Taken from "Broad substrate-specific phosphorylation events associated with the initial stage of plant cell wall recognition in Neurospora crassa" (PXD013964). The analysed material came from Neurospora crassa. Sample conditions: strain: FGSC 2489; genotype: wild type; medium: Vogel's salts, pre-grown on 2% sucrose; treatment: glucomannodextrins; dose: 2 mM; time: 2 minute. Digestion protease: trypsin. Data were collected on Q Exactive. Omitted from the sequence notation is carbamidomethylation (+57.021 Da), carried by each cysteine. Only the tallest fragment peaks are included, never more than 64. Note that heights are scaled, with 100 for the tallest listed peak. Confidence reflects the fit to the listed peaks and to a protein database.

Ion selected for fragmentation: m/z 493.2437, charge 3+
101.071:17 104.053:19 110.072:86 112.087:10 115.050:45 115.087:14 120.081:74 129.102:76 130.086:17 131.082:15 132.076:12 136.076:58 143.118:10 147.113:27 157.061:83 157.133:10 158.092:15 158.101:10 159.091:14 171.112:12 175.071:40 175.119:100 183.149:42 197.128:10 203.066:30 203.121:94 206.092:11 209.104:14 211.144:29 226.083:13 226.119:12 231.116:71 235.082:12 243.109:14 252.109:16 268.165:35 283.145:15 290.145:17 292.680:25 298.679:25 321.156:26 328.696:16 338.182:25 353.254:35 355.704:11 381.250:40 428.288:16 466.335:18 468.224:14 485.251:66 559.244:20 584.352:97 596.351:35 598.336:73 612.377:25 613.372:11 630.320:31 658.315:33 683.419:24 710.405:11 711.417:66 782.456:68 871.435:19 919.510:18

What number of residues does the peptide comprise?
Residues: 12.

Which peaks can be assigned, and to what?
175.119  y1
110.072  imm(H)
120.081  imm(F)
598.336  y4
782.456  y6
711.417  y5
485.251  y3
136.076  imm(Y)
175.071  a2
203.066  b2
321.156  y2-17
338.182  y2
919.510  y7
101.071  imm(Q)
158.092  y1-17
468.224  y3-17
112.087  imm(R-17)

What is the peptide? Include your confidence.
* SDNQNHAIIFYR (firm, 99%)

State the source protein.
1,3-beta-glucan synthase (do, Q7S0A7), residues 1137 to 1148.

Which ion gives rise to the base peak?
m/z 175.119 is assigned as y1, that is, the last residue (R), charge 1+.

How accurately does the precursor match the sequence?
Theoretical m/z = 493.2443, thus error = -1.2 ppm.